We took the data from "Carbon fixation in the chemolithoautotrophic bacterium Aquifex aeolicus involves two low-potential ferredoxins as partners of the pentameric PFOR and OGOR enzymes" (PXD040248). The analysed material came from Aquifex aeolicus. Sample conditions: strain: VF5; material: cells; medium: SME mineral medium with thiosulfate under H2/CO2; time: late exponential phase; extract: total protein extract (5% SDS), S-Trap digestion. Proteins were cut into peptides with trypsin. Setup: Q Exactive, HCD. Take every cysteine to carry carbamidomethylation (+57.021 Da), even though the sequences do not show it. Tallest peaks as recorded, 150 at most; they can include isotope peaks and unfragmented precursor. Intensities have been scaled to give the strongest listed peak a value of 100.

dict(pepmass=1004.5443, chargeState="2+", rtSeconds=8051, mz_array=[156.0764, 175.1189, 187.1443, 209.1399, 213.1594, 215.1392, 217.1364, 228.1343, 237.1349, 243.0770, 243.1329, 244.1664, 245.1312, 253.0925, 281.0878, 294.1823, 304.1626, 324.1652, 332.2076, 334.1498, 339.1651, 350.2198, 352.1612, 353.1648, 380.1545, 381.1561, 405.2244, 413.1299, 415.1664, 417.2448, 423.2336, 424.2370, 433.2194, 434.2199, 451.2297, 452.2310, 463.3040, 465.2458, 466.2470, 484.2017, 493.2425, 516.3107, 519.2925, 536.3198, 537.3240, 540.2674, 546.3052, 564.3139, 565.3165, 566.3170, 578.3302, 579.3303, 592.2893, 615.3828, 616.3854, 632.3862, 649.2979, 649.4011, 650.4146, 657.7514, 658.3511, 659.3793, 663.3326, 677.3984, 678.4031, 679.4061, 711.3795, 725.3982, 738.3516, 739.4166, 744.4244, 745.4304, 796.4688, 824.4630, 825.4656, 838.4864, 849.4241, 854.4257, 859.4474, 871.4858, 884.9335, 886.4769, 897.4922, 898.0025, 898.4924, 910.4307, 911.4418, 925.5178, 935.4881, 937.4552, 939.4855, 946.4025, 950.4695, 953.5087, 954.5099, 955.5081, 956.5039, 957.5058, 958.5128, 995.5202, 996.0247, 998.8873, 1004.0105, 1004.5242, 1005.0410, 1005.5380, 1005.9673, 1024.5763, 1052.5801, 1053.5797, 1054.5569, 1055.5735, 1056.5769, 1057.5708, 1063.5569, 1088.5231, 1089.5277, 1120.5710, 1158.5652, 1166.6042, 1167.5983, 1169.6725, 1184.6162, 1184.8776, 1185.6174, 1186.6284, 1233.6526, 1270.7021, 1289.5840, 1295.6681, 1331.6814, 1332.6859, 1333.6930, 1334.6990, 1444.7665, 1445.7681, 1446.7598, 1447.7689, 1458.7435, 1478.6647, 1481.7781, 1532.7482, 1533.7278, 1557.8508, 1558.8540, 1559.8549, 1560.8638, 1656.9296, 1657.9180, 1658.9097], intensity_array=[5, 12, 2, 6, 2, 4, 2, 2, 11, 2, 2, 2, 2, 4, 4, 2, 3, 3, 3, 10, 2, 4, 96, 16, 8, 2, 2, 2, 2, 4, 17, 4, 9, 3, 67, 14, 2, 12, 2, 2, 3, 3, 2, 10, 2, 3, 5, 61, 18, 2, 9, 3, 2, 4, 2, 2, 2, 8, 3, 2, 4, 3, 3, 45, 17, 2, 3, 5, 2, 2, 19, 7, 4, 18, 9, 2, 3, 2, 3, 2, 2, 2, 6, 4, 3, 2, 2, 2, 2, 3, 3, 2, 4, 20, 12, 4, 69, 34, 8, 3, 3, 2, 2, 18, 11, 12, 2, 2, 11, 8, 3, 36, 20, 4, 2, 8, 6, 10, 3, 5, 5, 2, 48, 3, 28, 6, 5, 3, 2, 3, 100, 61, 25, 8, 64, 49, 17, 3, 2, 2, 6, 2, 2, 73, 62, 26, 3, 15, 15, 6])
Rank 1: VDHVLLFEVPDEVVIER (high)
Chemical formula: C92H146N22O28 | Monoisotopic mass: 2007.0677 Da | Intensity explained: 84% | From protein: Adenylate kinase (adk, O66490) | Protein's organism: Aquifex aeolicus | Precursor neutral mass: 2007.074 Da | Order not fixed by the main ion series: V1-D2
Fragment matches:
175.12 y1
209.14 internal HV-CO
213.16 internal VL
215.14 internal IE-CO
237.13 internal HV
243.13 internal IE
253.09 internal DH
304.16 y2
324.17 a3
334.15 b3-H2O
350.22 internal HVL
352.16 b3
353.16 b3 M+1
417.24 y3
423.23 a4
424.24 a4 M+1
433.22 b4-H2O
434.22 b4-H2O M+1
451.23 b4
452.23 b4 M+1
463.30 internal HVLL
465.25 internal DHVL
466.25 internal DHVL M+1
516.31 y4
536.32 a5
537.32 a5 M+1
540.27 internal PDEVV
546.31 b5-H2O
564.31 b5
565.32 b5 M+1
566.32 b5 M+2
615.38 y5
616.39 y5 M+1
649.40 a6
677.40 b6
678.40 b6 M+1
679.41 b6 M+2
744.42 y6
745.43 y6 M+1
796.47 a7
824.46 b7
825.47 b7 M+1
859.45 y7
897.49 y15++
925.52 a8
939.49 y8-NH3
953.51 b8
954.51 b8 M+1
955.51 b8 M+2
956.50 y8
957.51 y8 M+1
958.51 y8 M+2
1024.58 a9
1052.58 b9
1053.58 b9 M+1
1055.57 y9
1056.58 y9 M+1
1057.57 y9 M+2
1166.60 y10-H2O
1167.60 y10-NH3
1184.62 y10
1185.62 y10 M+1
1186.63 y10 M+2
1331.68 y11
1332.69 y11 M+1
1333.69 y11 M+2
1334.70 y11 M+3
1444.77 y12
1445.77 y12 M+1
1446.76 y12 M+2
1447.77 y12 M+3
1557.85 y13
1558.85 y13 M+1
1559.85 y13 M+2
1560.86 y13 M+3
1656.93 y14